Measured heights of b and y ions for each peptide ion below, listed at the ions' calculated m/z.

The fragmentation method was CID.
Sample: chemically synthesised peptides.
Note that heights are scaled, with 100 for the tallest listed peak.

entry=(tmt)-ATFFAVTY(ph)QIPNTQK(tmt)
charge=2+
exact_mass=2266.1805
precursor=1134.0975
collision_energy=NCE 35
x=1966.988 y=2.0 = y(14)
x=1891.919 y=1.0 = b(14)
x=1865.940 y=1.0 = y(13)
x=1718.872 y=3.0 = y(12)
x=1662.813 y=2.0 = b(12)
x=1571.803 y=7.0 = y(11)
x=1500.766 y=9.0 = y(10)
x=1451.717 y=41.0 = b(10)
x=1401.698 y=16.0 = y(9)
x=1338.633 y=15.0 = b(9)
x=1300.650 y=6.0 = y(8)
x=1210.575 y=4.0 = b(8)
x=1057.620 y=9.0 = y(7)
x=967.545 y=10.0 = b(7)
x=929.562 y=14.0 = y(6)
x=866.497 y=29.0 = b(6)
x=816.478 y=100.0 = y(5)
x=767.429 y=26.0 = b(5)
x=719.425 y=2.0 = y(4)
x=696.392 y=17.0 = b(4)
x=605.382 y=6.0 = y(3)
x=549.323 y=8.0 = b(3)
x=504.334 y=4.0 = y(2)
x=402.255 y=3.0 = b(2)
x=376.276 y=8.0 = y(1)
$$$$

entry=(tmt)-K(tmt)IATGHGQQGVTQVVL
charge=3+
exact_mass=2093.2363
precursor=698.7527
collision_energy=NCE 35
x=932.544 y=41.7 = b(14)++
x=883.010 y=29.2 = b(13)++
x=818.980 y=16.7 = b(12)++
x=768.457 y=41.7 = b(11)++
x=626.382 y=4.2 = b(8)++
x=583.320 y=100.0 = y(11)++
x=533.842 y=4.2 = b(6)++
$$$$

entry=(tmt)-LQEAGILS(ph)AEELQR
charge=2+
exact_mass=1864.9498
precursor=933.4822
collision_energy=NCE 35
x=1691.845 y=12.0 = b(13)
x=1563.787 y=4.0 = b(12)
x=1523.710 y=5.0 = y(13)
x=1450.703 y=6.0 = b(11)
x=1395.652 y=3.0 = y(12)
x=1321.660 y=25.0 = b(10)
x=1266.609 y=10.0 = y(11)
x=1195.572 y=13.0 = y(10)
x=1192.618 y=10.0 = b(9)
x=1138.550 y=5.0 = y(9)
x=1121.581 y=7.0 = b(8)
x=1025.466 y=9.0 = y(8)
x=954.582 y=27.0 = b(7)
x=912.382 y=67.0 = y(7)
x=841.498 y=51.0 = b(6)
x=762.359 y=9.0 = y(13)++
x=745.384 y=100.0 = y(6)
x=728.414 y=26.0 = b(5)
x=698.329 y=16.0 = y(12)++
x=674.347 y=18.0 = y(5)
x=671.393 y=34.0 = b(4)
x=633.808 y=7.0 = y(11)++
x=600.355 y=29.0 = b(3)
x=598.290 y=6.0 = y(10)++
x=569.779 y=4.0 = y(9)++
x=545.304 y=25.0 = y(4)
x=513.237 y=3.0 = y(8)++
x=471.313 y=13.0 = b(2)
x=456.695 y=3.0 = y(7)++
x=416.262 y=17.0 = y(3)
x=343.254 y=15.0 = b(1)
x=303.178 y=3.0 = y(2)
$$$$

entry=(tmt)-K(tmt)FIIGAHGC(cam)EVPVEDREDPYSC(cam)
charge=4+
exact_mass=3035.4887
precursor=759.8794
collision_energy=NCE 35
x=1366.558 y=23.0 = y(11)
x=1269.505 y=1.0 = y(10)
x=1170.437 y=5.0 = y(9)
x=1088.723 y=2.0 = b(6)
x=1056.072 y=2.0 = b(15)++
x=1041.394 y=3.0 = y(8)
x=998.558 y=1.0 = b(14)++
x=960.665 y=3.0 = b(4)
x=953.490 y=33.0 = b(21)+++
x=926.367 y=5.0 = y(7)
x=924.479 y=100.0 = b(20)+++
x=906.364 y=1.0 = y(15)++
x=870.125 y=9.0 = b(19)+++
x=847.581 y=1.0 = b(3)
x=837.774 y=79.0 = b(18)+++
x=835.976 y=54.0 = b(11)++
x=799.431 y=8.0 = b(17)+++
x=786.442 y=16.0 = b(10)++
x=734.497 y=2.0 = b(2)
x=733.317 y=8.0 = y(12)++
x=730.646 y=3.0 = y(19)+++
x=721.921 y=4.0 = b(9)++
x=704.383 y=4.0 = b(15)+++
x=683.783 y=22.0 = y(11)++
x=666.041 y=4.0 = b(14)+++
x=650.265 y=1.0 = y(16)+++
x=641.905 y=6.0 = b(8)++
x=641.224 y=2.0 = y(5)
x=623.027 y=5.0 = b(13)+++
x=613.395 y=13.0 = b(7)++
x=590.004 y=5.0 = b(12)+++
x=587.428 y=1.0 = b(1)
x=585.722 y=1.0 = y(9)++
x=557.653 y=72.0 = b(11)+++
x=544.865 y=8.0 = b(6)++
x=526.197 y=13.0 = y(4)
x=524.630 y=58.0 = b(10)+++
x=509.347 y=3.0 = b(5)++
x=481.616 y=11.0 = b(9)+++
x=480.836 y=2.0 = b(4)++
x=428.273 y=4.0 = b(8)+++
x=424.294 y=1.0 = b(3)++
x=409.266 y=1.0 = b(7)+++
x=367.752 y=1.0 = b(2)++
x=266.081 y=6.0 = y(2)
$$$$

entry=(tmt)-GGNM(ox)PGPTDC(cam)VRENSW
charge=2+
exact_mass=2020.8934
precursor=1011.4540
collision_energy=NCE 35
x=1417.616 y=42.8 = y(12)
x=1072.493 y=42.8 = b(9)
x=957.466 y=14.3 = b(8)
x=950.415 y=100.0 = y(7)
x=909.409 y=14.3 = b(15)++
x=605.291 y=14.3 = b(4)
x=458.256 y=28.6 = b(3)
$$$$

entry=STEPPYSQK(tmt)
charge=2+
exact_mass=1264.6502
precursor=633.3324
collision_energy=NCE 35
x=948.535 y=4.0 = y(6)
x=890.389 y=1.0 = b(8)
x=851.482 y=2.0 = y(5)
x=762.330 y=2.0 = b(7)
x=675.298 y=2.0 = b(6)
x=591.366 y=3.0 = y(3)
x=539.293 y=4.0 = y(7)++
x=504.334 y=3.0 = y(2)
x=474.771 y=100.0 = y(6)++
x=426.245 y=1.0 = y(5)++
x=376.276 y=3.0 = y(1)
$$$$

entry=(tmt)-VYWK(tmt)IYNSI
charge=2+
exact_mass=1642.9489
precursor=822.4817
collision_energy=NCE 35
x=1315.725 y=30.0 = y(8)
x=1311.786 y=4.0 = b(6)
x=1152.661 y=17.0 = y(7)
x=1148.723 y=9.0 = b(5)
x=1035.639 y=9.0 = b(4)
x=966.582 y=15.0 = y(6)
x=756.934 y=72.0 = b(8)++
x=713.418 y=100.0 = b(7)++
x=678.381 y=11.0 = b(3)
x=658.366 y=26.0 = y(8)++
x=656.397 y=58.0 = b(6)++
x=609.324 y=1.0 = y(5)
x=576.834 y=2.0 = y(7)++
x=574.865 y=51.0 = b(5)++
x=518.323 y=41.0 = b(4)++
x=492.302 y=16.0 = b(2)
x=329.239 y=18.0 = b(1)
$$$$

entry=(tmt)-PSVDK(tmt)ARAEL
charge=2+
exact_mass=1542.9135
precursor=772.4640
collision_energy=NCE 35
x=1217.705 y=3.0 = y(9)
x=1130.673 y=4.0 = y(8)
x=1056.645 y=2.0 = b(6)
x=1031.605 y=7.0 = y(7)
x=985.608 y=2.0 = b(5)
x=916.578 y=67.0 = y(6)
x=706.917 y=100.0 = b(9)++
x=642.395 y=14.0 = b(8)++
x=628.350 y=77.0 = b(4)
x=606.877 y=22.0 = b(7)++
x=559.320 y=5.0 = y(5)
x=516.306 y=2.0 = y(7)++
x=513.323 y=6.0 = b(3)
x=493.308 y=2.0 = b(5)++
x=488.283 y=3.0 = y(4)
x=458.793 y=23.0 = y(6)++
x=414.255 y=6.0 = b(2)
$$$$

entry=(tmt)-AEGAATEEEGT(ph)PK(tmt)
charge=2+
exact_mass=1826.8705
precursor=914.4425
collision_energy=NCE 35
x=1398.635 y=2.0 = y(11)
x=1355.557 y=3.0 = b(11)
x=1270.577 y=1.0 = y(9)
x=1199.539 y=4.0 = y(8)
x=1174.542 y=2.0 = b(10)
x=1117.521 y=9.0 = b(9)
x=988.478 y=6.0 = b(8)
x=859.436 y=7.0 = b(7)
x=840.407 y=3.0 = y(5)
x=730.393 y=4.0 = b(6)
x=711.364 y=4.0 = y(4)
x=671.310 y=1.0 = y(10)++
x=629.346 y=5.0 = b(5)
x=558.308 y=4.0 = b(4)
x=487.271 y=2.0 = b(3)
x=473.328 y=100.0 = y(2)
x=430.250 y=6.0 = b(2)
x=376.276 y=9.0 = y(1)
x=301.207 y=2.0 = b(1)
$$$$

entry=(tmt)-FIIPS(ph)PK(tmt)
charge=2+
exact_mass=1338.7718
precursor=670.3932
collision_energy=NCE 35
x=964.511 y=2.0 = b(6)
x=963.548 y=4.0 = y(6)
x=867.458 y=3.0 = b(5)
x=850.464 y=3.0 = y(5)
x=737.380 y=19.0 = y(4)
x=700.460 y=1.0 = b(4)
x=640.327 y=12.0 = y(3)
x=603.407 y=55.0 = b(3)
x=490.323 y=12.0 = b(2)
x=482.278 y=2.0 = y(6)++
x=473.328 y=100.0 = y(2)
x=377.239 y=7.0 = b(1)
x=376.276 y=11.0 = y(1)
$$$$

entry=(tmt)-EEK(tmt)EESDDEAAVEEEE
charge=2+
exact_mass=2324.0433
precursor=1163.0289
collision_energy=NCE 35
x=1790.870 y=5.0 = b(12)
x=1691.801 y=8.0 = b(11)
x=1620.764 y=8.0 = b(10)
x=1549.727 y=7.0 = b(9)
x=1420.684 y=26.0 = b(8)
x=1305.657 y=21.0 = b(7)
x=1190.630 y=2.0 = b(6)
x=1135.427 y=1.0 = y(10)
x=1103.599 y=12.0 = b(5)
x=1089.502 y=59.0 = b(15)++
x=1024.981 y=64.0 = b(14)++
x=1020.400 y=1.0 = y(9)
x=974.556 y=8.0 = b(4)
x=960.460 y=56.0 = b(13)++
x=905.373 y=3.0 = y(8)
x=895.938 y=65.0 = b(12)++
x=846.404 y=100.0 = b(11)++
x=845.513 y=9.0 = b(3)
x=810.886 y=57.0 = b(10)++
x=776.331 y=2.0 = y(7)
x=775.367 y=32.0 = b(9)++
x=710.846 y=50.0 = b(8)++
x=705.294 y=1.0 = y(6)
x=634.257 y=2.0 = y(5)
x=535.188 y=1.0 = y(4)
x=488.255 y=3.0 = b(2)
x=359.213 y=1.0 = b(1)
$$$$

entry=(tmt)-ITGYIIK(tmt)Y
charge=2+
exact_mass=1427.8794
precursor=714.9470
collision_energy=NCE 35
x=1086.640 y=96.0 = y(7)
x=985.592 y=38.0 = y(6)
x=928.570 y=14.0 = y(5)
x=890.555 y=30.0 = b(6)
x=777.471 y=41.0 = b(5)
x=765.507 y=27.0 = y(4)
x=664.387 y=37.0 = b(4)
x=652.423 y=38.0 = y(3)
x=624.410 y=100.0 = b(7)++
x=539.339 y=36.0 = y(2)
x=501.323 y=13.0 = b(3)
x=444.302 y=15.0 = b(2)
x=343.254 y=30.0 = b(1)
$$$$

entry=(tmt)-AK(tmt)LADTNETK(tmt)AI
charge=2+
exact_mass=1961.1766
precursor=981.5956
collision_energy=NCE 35
x=1661.984 y=4.0 = y(11)
x=1402.794 y=2.0 = b(9)
x=1304.726 y=11.0 = y(10)
x=1301.747 y=8.0 = b(8)
x=1191.642 y=9.0 = y(9)
x=1172.704 y=7.0 = b(7)
x=1120.605 y=9.0 = y(8)
x=1058.661 y=3.0 = b(6)
x=1005.578 y=62.0 = y(7)
x=957.613 y=100.0 = b(5)
x=916.048 y=70.0 = b(11)++
x=904.530 y=27.0 = y(6)
x=880.530 y=68.0 = b(10)++
x=842.586 y=11.0 = b(4)
x=831.496 y=8.0 = y(11)++
x=790.487 y=3.0 = y(5)
x=771.549 y=11.0 = b(3)
x=701.901 y=2.0 = b(9)++
x=661.445 y=10.0 = y(4)
x=658.465 y=22.0 = b(2)
x=652.867 y=1.0 = y(10)++
x=651.377 y=10.0 = b(8)++
x=596.325 y=2.0 = y(9)++
x=560.806 y=2.0 = y(8)++
x=560.397 y=5.0 = y(3)
$$$$